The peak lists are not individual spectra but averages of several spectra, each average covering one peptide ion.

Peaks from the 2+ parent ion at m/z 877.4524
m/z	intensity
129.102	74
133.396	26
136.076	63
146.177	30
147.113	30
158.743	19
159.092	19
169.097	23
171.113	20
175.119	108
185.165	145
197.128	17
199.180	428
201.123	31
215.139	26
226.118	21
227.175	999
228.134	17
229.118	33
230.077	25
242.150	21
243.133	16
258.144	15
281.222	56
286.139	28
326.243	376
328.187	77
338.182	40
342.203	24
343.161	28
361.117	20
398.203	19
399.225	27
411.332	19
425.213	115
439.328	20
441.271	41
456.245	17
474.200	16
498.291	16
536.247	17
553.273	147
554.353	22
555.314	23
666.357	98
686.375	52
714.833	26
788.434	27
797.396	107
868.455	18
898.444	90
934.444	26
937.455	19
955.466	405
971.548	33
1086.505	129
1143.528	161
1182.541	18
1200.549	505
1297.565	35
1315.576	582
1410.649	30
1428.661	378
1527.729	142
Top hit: ILVLDGGMGTMIQSYR (confidence 99%)
Mods: none | Matched intensity: 87% | Source protein: Methionine synthase (metH, P13009) | Position in protein: 16-31
Ions assigned:
y1 175.119
y2 338.182
y3 425.213
y4 553.273
y5 666.357
y6 797.396
y7 898.444
y8 955.466
y9 1086.505
y10 1143.528
y11 1200.549
y12 1315.576
y13 1428.661
y13^2 714.833
y14 1527.729
b2 227.175
b3 326.243
b4 439.328
b5 554.353
y4-NH3 536.247
y8-H2O 937.455
y11-H2O 1182.541
y12-H2O 1297.565
y13-H2O 1410.649
a2 199.180
a4 411.332
prec-H2O^2 868.455
internal-LD-CO 201.123
internal-LD 229.118
internal-DGG 230.077
internal-IQ 242.150
internal-LDG 286.139
internal-VLD 328.187
internal-LDGG 343.161
internal-DGGM 361.117
internal-LVLD 441.271
immonium Y 136.076

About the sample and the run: Derived from Escherichia coli. Fragmentation was carried out by HCD.